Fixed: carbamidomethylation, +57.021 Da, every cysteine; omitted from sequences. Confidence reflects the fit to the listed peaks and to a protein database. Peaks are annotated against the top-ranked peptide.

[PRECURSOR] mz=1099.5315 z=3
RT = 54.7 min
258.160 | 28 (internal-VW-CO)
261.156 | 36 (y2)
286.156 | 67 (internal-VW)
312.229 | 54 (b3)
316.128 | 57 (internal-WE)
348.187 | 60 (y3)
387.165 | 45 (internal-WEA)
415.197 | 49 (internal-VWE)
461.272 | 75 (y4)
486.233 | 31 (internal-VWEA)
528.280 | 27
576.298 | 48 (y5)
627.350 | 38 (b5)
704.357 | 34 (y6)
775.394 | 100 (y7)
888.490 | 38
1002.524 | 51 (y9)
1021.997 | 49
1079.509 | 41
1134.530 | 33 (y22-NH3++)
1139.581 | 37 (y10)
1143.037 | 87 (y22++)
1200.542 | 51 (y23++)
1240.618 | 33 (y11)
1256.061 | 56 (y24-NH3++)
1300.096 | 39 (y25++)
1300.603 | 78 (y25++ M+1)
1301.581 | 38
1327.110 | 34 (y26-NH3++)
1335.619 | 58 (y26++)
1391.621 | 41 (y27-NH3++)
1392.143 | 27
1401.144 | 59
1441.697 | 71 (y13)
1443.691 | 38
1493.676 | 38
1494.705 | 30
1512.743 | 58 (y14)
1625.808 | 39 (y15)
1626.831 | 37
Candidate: LVVWEAAQN(deam)GADEGTELASNTHNIAQDLSNK, probable, 95%
PTMs: deamidation on N9
Chemical formula: C139H218N40O53
Mass error: +4.1 ppm
Explained intensity: 78%
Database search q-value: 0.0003
Protein: Ubiquitin-associated protein 2 (UBAP2, Q5T6F2)
Protein's organism: Homo sapiens
Neutral mass: 3295.573 Da
Residues whose order the peaks leave open: L1-V3, W4-E5, A7-Q8, G10-E16, S19-N20, N23-I24, N30-K31

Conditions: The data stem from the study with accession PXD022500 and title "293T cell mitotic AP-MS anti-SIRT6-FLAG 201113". Species of origin: Homo sapiens. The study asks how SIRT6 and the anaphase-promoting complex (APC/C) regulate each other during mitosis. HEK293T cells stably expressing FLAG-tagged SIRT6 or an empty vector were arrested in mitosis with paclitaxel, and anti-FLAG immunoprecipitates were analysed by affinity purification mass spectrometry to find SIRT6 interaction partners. The sample: strain: HEK293T; material: cells; treatment: paclitaxel (mitotic arrest); time: mitosis; medium: DMEM with 10% fetal bovine serum; extract: anti-FLAG immunoprecipitation, in-gel digest. The digestion used trypsin. Spectra were acquired by HCD fragmentation; the instrument was Q Exactive HF.